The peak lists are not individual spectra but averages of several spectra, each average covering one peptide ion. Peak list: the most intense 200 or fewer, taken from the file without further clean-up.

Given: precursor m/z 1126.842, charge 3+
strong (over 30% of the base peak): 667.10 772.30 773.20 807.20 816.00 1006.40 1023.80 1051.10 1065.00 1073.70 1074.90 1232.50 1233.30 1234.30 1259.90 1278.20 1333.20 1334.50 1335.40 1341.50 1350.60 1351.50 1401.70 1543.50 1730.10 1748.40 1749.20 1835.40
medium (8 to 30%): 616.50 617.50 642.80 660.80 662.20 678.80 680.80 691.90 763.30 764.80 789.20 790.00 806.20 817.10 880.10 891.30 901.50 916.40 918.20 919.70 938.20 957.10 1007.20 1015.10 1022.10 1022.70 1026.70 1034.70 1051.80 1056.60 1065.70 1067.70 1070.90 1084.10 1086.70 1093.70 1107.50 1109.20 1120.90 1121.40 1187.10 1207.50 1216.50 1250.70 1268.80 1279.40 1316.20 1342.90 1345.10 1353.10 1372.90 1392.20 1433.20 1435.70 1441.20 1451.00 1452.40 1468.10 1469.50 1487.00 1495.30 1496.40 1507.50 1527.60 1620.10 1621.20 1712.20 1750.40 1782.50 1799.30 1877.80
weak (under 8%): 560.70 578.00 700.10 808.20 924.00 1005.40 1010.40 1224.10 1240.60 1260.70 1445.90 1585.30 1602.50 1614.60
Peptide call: M(+15.99)ELTSTPSQESAGGDLQSPLTPESINGTDDER [0.99]
Formula: C136H220N38O60S; Theoretical neutral mass: 3377.5053 Da; Intensity explained: 35%; Cleavages seen: 15 of 31
Identified fragments:
- b10++, 560.70
- b5+, 578.00
- y12++, 667.10
- y14++, 772.30
- y7-NH3+, 789.20
- y7+, 806.20
- y15++, 816.00
- y16++, 880.10
- b18++, 918.20
- y9+, 1006.40
- y19++, 1022.70
- b20++, 1023.80
- y20++, 1051.10
- b21-H2O++, 1065.00
- b21++, 1073.70
- y21++, 1086.70
- b23++, 1187.10
- b11+, 1207.50
- y11+, 1232.50
- b12+ or b25-H2O++, 1278.20
- y12+, 1333.20
- y26++, 1350.60
- y29++, 1495.30
- b15+, 1507.50
- y14+, 1543.50
- b17+, 1748.40

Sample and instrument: Sample: Rattus norvegicus. Peptides were fragmented with CID. The fragment scans are low resolution (about ±0.5 m/z).